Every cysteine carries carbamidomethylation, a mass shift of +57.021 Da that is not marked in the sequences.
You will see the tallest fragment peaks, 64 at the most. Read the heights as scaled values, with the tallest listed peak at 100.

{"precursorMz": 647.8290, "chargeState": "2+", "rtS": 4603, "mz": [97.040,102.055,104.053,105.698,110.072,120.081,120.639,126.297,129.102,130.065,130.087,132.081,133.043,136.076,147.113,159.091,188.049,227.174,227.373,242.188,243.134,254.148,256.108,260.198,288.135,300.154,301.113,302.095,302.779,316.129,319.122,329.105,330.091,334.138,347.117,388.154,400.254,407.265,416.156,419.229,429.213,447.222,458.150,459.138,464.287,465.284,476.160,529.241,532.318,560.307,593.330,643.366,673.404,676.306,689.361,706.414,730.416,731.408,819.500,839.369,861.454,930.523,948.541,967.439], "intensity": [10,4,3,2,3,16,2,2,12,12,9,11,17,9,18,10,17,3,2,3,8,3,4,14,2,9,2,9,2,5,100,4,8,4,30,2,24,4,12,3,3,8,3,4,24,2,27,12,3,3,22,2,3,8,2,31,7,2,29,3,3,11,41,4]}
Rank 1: CWEILEGFLK
Probability: 0.99
Chemical formula: C61H91N13O16S; Calculated mass: 1293.6427 Da; Backbone bonds with an ion: 8 of 9; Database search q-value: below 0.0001
Explained peaks:
m/z 102.06: E immonium
m/z 120.08: F immonium
m/z 129.10: y1-H2O
m/z 130.09: y1-NH3
m/z 133.04: a1
m/z 147.11: y1
m/z 159.09: W immonium
m/z 227.17: int IL
m/z 242.19: y2-H2O
m/z 243.13: int EI
m/z 260.20: y2
m/z 288.14: int WE-CO
m/z 300.15: int LEG
m/z 316.13: int WE
m/z 319.12: a2
m/z 329.11: b2-H2O
m/z 334.14: int EGF
m/z 347.12: b2
m/z 407.27: y3
m/z 429.21: int WEI
m/z 447.22: int LEGF
m/z 458.15: b3-H2O
m/z 464.29: y4
m/z 476.16: b3
m/z 593.33: y5
m/z 706.41: y6
m/z 819.50: y7
m/z 930.52: y8-H2O
m/z 948.54: y8

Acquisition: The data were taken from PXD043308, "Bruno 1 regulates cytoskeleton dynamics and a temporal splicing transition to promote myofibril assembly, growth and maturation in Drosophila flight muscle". Source species: Drosophila melanogaster. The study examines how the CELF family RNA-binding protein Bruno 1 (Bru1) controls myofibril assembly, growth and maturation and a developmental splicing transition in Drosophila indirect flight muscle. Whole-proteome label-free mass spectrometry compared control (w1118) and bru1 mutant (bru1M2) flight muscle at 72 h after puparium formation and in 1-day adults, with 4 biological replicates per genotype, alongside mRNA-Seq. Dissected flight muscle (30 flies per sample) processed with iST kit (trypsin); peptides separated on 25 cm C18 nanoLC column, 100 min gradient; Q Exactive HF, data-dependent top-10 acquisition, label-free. Recorded for this sample: material: flight muscle. Protein digestion was performed with trypsin. Instrument: Q Exactive HF (fragmentation by HCD).